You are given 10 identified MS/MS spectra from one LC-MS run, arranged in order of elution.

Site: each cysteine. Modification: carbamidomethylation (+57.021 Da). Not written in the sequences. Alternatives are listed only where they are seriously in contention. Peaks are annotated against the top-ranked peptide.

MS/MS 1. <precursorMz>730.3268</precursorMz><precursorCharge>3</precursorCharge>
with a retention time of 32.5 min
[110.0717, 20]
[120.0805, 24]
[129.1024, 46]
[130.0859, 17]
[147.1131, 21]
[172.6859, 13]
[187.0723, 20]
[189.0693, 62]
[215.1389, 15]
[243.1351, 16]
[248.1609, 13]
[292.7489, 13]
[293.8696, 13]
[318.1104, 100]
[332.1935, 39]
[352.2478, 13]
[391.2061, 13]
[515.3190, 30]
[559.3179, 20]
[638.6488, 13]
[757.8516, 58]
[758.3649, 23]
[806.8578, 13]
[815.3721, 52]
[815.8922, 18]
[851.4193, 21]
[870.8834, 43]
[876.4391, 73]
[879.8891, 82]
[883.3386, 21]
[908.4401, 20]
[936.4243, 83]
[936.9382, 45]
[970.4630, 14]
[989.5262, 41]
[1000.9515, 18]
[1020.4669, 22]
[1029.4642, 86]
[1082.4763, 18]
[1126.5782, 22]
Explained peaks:
147.1131 y1 +K
332.1935 y3 +GQ
559.3179 y5 +VQ
876.4391 y8 +TTD
989.5262 y9 +I
1126.5782 y10 +H
757.8516 y14^2
815.3721 y15^2 +D
879.8891 y16^2 +E
936.4243 y17^2 +I
1000.9515 y18^2 +E
1029.4642 y19^2 +G
189.0693 b2 +MG
318.1104 b3 +E
129.1024 y1-H2O
130.0859 y1-NH3
758.3649 y7-NH3
806.8578 y15-NH3^2
870.8834 y16-H2O^2
1020.4669 y19-H2O^2
187.0723 internal-GE
215.1389 internal-IT
243.1351 internal-EI
110.0717 immonium H
Rank 1: MGEIEDGDTDHITTDVQGQK (high)
Molecular formula: C88H141N25O38S | Mass error: -0.2 ppm | Intensity explained: 77% | Backbone bonds with an ion: 12 of 19 | Protein's organism: Mus musculus

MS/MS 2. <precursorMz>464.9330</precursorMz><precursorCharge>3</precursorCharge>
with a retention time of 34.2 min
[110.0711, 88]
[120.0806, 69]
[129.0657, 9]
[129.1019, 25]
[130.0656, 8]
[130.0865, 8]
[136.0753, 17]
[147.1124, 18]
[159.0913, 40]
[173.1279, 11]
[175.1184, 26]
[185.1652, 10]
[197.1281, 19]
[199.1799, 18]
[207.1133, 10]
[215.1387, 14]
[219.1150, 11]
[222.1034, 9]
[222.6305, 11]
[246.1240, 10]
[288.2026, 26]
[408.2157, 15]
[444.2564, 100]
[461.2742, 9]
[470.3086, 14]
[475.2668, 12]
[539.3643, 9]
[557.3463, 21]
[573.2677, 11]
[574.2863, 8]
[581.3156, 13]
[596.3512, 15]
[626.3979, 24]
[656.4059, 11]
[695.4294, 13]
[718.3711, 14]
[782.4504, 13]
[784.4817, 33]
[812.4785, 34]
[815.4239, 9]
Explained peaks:
175.1184 y1 +R
444.2564 y4 +PTA
222.6305 y4^2
581.3156 y5 +H
539.3643 b5
626.3979 b6 +S
812.4785 b7 +W
475.2668 b8^2 +H
120.0806 b2-NH3^2
784.4817 a7
110.0711 immonium H
159.0913 immonium W
Rank 1: RVGILSWHPTAR (fairly high)
Molecular formula: C63H101N21O15 | Mass error: -1.0 ppm | Intensity explained: 55% | Backbone bonds with an ion: 5 of 11

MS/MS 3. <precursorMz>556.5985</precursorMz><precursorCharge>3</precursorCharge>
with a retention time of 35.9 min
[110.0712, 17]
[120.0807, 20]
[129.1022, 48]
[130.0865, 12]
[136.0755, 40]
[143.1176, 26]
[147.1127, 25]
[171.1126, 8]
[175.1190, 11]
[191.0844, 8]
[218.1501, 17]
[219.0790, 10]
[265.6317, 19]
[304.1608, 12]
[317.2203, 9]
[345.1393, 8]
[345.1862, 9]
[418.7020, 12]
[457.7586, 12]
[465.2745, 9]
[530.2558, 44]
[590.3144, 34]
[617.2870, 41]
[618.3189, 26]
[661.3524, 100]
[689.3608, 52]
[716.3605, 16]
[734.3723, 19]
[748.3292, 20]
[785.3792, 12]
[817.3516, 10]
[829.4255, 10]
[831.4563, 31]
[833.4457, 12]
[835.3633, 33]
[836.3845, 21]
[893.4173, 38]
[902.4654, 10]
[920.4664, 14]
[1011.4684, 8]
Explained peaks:
175.1190 y1 +R
304.1608 y2 +E
530.2558 y4 +PE
265.6317 y4^2
617.2870 y5 +S
748.3292 y6 +M
835.3633 y7 +S
734.3723 b6
833.4457 b7 +V
920.4664 b8 +S
817.3516 y7-H2O
716.3605 b6-H2O
902.4654 b8-H2O
120.0807 immonium F
Rank 1: KFLEESVSMSPEER (fairly high)
Molecular formula: C71H114N18O26S | Mass error: -8.1 ppm | Intensity explained: 32% | Backbone bonds with an ion: 7 of 13

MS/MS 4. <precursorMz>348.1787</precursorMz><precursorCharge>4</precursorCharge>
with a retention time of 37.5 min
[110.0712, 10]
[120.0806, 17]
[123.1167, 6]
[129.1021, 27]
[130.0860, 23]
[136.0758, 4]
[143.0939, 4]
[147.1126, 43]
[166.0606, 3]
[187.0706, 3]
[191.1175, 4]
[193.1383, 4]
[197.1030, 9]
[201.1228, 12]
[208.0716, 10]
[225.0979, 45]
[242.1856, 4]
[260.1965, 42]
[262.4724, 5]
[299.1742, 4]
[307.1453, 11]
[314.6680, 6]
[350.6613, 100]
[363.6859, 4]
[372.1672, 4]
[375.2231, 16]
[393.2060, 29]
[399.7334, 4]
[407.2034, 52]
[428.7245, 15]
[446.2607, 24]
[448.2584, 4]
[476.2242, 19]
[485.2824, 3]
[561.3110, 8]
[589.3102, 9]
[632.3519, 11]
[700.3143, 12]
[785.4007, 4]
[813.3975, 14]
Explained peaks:
147.1126 y1 +K
260.1965 y2 +L
375.2231 y3 +D
446.2607 y4 +A
225.0979 b2 +SH
372.1672 b3 +F
700.3143 b6 +GRD
350.6613 b6^2
813.3975 b7 +L
407.2034 b7^2
129.1021 y1-H2O
130.0860 y1-NH3
242.1856 y2-H2O
197.1030 a2
785.4007 a7
187.0706 internal-AD
476.2242 internal-FGRD
110.0712 immonium H
120.0806 immonium F
Rank 1: SHFGRDLMADLK (high)
Molecular formula: C60H96N18O18S | Mass error: -1.0 ppm | Intensity explained: 75% | Backbone bonds with an ion: 8 of 11

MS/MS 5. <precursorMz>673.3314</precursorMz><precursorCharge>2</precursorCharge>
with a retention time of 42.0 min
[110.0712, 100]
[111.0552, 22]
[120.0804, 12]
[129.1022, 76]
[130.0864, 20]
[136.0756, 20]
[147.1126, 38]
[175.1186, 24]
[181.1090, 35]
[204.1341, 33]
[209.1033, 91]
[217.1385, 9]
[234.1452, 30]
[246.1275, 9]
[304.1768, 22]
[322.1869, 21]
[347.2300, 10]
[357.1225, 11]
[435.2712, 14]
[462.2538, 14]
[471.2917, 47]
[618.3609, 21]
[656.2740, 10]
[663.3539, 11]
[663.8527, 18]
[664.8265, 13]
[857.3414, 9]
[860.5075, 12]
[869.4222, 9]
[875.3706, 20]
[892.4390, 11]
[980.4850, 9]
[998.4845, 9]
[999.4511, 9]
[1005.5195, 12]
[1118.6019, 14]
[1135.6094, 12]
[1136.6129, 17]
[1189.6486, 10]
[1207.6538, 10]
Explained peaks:
147.1126 y1 +K
204.1341 y2 +G
471.2917 y5 +PGL
618.3609 y6 +F
357.1225 b3 +(pyro)-QNM
875.3706 b7
129.1022 y1-H2O
130.0864 y1-NH3
120.0804 immonium F
Rank 1: (pyro)-QNMENKFPGLGK (high)
Molecular formula: C59H92N16O18S | Mass error: -1.0 ppm | Intensity explained: 31% | Backbone bonds with an ion: 5 of 11 | Protein's organism: Mus musculus

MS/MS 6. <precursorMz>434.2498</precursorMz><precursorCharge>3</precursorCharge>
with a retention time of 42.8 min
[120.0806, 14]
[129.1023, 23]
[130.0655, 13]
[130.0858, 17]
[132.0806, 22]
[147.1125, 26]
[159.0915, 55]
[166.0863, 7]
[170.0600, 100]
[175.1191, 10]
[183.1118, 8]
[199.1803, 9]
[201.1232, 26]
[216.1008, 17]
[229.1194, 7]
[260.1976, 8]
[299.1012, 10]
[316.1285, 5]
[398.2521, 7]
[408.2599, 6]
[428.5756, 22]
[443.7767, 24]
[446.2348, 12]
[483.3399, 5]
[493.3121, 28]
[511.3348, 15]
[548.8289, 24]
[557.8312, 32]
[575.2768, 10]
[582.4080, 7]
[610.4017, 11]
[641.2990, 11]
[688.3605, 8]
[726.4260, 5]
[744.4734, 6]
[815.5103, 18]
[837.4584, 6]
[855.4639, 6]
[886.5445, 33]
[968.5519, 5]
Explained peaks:
147.1125 y1 +K
260.1976 y2 +L
744.4734 y6
815.5103 y7 +A
408.2599 y7^2
886.5445 y8 +A
443.7767 y8^2
493.3121 y9^2 +V
557.8312 y10^2 +E
316.1285 b2 +WE
129.1023 y1-H2O
130.0858 y1-NH3
548.8289 y10-H2O^2
428.5756 p-NH3^3
201.1232 internal-EV-CO
229.1194 internal-EV
159.0915 immonium W
Rank 1: WEVAALRSQLK (high)
Molecular formula: C59H97N17O16 | Mass error: -1.8 ppm | Intensity explained: 53% | Backbone bonds with an ion: 7 of 10 | Protein's organism: Mus musculus

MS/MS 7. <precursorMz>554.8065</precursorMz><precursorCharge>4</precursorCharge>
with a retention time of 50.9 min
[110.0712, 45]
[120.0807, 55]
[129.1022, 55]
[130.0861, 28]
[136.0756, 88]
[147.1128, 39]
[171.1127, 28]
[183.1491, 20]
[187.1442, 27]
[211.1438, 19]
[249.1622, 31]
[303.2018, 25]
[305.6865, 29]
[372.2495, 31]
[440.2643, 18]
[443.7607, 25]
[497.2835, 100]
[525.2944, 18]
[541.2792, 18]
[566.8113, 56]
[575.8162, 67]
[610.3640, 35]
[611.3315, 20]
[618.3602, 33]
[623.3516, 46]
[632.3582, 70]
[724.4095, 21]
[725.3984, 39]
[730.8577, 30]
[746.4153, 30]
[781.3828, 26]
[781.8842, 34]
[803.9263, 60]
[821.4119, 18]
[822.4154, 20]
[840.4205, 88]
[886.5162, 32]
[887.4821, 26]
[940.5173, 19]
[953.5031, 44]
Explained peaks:
147.1128 y1 +K
303.2018 y3 +GV
440.2643 y4 +H
497.2835 y5 +G
610.3640 y6 +I
305.6865 y6^2
725.3984 y7 +D
840.4205 y8 +D
953.5031 y9 +L
886.5162 b7
443.7607 b7^2
525.2944 b8^2 +Y
575.8162 b9^2 +T
632.3582 b10^2 +I
746.4153 b12^2 +LD
803.9263 b13^2 +D
129.1022 y1-H2O
130.0861 y1-NH3
822.4154 y8-H2O
566.8113 b9-H2O^2
623.3516 b10-H2O^2
249.1622 a2
171.1127 internal-IG
183.1491 internal-PI-CO
211.1438 internal-PI
110.0712 immonium H
136.0756 immonium Y
Rank 1: YIRKPIDYTILDDIGHGVK (high)
Molecular formula: C102H162N26O29 | Mass error: -1.4 ppm | Intensity explained: 76% | Backbone bonds with an ion: 11 of 18

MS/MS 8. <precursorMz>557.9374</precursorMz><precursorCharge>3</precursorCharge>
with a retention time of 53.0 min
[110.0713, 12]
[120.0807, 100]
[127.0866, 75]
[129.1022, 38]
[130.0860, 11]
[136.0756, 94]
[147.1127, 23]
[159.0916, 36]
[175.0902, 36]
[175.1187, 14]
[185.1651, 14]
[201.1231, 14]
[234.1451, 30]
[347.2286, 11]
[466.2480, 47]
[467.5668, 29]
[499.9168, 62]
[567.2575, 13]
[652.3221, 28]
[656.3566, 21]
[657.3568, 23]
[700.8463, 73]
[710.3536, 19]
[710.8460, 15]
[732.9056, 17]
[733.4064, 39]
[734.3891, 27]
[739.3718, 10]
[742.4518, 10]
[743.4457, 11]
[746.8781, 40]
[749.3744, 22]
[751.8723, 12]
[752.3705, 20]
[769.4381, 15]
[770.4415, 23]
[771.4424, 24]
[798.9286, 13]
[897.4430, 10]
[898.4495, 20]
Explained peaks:
175.1187 y1 +R
466.2480 y7^2
652.3221 y10^2 +WAD
700.8463 y11^2 +P
467.5668 y11^3
749.3744 y12^2 +P
499.9168 y12^3
567.2575 internal-PPWAD
136.0756 immonium Y
159.0916 immonium W
Rank 1: SSPPWADWGPRPYR (fairly high)
Molecular formula: C78H106N22O20 | Mass error: -3.0 ppm | Intensity explained: 36% | Backbone bonds with an ion: 5 of 13 | Protein's organism: Mus musculus

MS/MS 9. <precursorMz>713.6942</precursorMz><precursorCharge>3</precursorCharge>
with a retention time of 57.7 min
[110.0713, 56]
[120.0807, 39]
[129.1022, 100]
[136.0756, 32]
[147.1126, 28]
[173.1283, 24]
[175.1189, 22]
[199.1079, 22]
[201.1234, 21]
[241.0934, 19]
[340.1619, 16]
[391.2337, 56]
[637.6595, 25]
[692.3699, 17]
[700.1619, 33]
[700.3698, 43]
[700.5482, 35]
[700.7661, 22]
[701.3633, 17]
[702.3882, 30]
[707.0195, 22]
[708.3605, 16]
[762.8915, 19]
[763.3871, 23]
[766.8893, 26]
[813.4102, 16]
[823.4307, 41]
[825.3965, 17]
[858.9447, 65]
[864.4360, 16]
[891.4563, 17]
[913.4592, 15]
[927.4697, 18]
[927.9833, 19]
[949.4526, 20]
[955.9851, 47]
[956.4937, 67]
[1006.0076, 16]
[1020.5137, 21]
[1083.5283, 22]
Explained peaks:
147.1126 y1 +K
391.2337 y3 +PF
1083.5283 y9
949.4526 y17^2
1006.0076 y18^2 +L
825.3965 b15^2
129.1022 y1-H2O
891.4563 b9-H2O
701.3633 b13-H2O^2
110.0713 immonium H
120.0807 immonium F
136.0756 immonium Y
Rank 1: KLGTDVHGTFSYLDDVPFK (fairly high)
Molecular formula: C99H147N23O30 | Mass error: -3.6 ppm | Intensity explained: 36% | Backbone bonds with an ion: 6 of 18 | Protein's organism: Mus musculus

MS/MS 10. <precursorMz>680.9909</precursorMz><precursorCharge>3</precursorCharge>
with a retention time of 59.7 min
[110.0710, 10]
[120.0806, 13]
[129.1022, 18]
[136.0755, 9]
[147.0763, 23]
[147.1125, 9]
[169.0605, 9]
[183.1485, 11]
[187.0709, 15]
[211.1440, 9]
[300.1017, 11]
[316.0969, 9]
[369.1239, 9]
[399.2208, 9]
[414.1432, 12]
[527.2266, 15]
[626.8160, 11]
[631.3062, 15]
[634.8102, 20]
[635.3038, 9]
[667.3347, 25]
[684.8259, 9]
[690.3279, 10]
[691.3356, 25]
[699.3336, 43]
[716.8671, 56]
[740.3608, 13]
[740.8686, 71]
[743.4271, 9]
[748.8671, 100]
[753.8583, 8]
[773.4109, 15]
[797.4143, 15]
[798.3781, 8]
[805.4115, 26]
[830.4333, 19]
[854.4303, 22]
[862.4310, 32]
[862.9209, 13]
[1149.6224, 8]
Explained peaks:
147.1125 y1 +K
634.8102 y11^2
699.3336 y12^2 +E
748.8671 y13^2 +V
805.4115 y14^2 +I
862.4310 y15^2 +N
187.0709 b2 +EG
129.1022 y1-H2O
667.3347 y12-CH4SO^2
690.3279 y12-H2O^2
716.8671 y13-CH4SO^2
740.3608 y13-NH3^2
773.4109 y14-CH4SO^2
830.4333 y15-CH4SO^2
169.0605 b2-H2O
300.1017 b3-H2O
414.1432 b4-H2O
527.2266 b5-H2O
120.0806 immonium F
Rank 1: EGMNIVEAM(ox)ERFGSRNGK (fairly high)
Molecular formula: C83H137N27O29S2 | Mass error: -0.4 ppm | Intensity explained: 60% | Backbone bonds with an ion: 7 of 17

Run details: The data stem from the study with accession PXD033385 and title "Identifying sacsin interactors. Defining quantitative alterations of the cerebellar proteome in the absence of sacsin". The study's record names Homo sapiens and Mus musculus. The sample: strain: C57BL/6; material: cerebellum; genotype: Sacs knockout; extract: whole tissue lysate (8 M urea); method: Orbitrap Exploris 480. Protease used: trypsin. Spectra were acquired by HCD fragmentation.